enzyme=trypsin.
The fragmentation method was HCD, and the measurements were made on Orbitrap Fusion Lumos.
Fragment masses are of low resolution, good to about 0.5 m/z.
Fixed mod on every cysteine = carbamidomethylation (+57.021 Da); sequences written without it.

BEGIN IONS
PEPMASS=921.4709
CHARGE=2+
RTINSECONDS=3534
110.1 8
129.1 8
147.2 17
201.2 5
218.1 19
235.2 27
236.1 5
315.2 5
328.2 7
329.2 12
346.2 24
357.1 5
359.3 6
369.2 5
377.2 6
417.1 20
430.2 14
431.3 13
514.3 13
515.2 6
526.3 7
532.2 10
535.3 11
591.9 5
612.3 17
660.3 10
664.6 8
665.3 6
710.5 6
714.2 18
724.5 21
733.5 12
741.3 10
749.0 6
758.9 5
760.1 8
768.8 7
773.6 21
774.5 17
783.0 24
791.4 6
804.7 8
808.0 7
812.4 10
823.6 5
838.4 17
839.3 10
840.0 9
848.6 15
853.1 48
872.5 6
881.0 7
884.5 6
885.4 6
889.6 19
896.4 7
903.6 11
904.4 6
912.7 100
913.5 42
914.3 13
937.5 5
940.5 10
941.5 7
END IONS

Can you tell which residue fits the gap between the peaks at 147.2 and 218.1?
The observed gap, 70.9, agrees with the residue mass of alanine (A), 71.0.

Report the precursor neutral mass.
M = (m/z − 1.00728) × 2 = 1840.927 Da.

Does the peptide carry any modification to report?
No modifications to list.

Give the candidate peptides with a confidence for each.
RLVQDEAQELQDAQAK (0.99)

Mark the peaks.
mz,ion
147.2,y1
201.2,y2-NH3
218.1,y2
328.2,y3-H2O
329.2,y3-NH3
346.2,y3
369.2,b3
417.1,y4
514.3,y5-H2O
532.2,y5
535.3,b9^2
612.3,b5
660.3,y6
724.5,b6-NH3
741.3,b6
812.4,b7
848.6,b15^2
884.5,y8-H2O
912.7,parent-H2O^2
940.5,b8
941.5,b8 13C

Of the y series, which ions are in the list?
y1, y2, y3, y4, y5 and y6.

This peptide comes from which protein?
Melanoma-associated antigen B4 (Mageb4, A2A9R3), residues 16 to 31.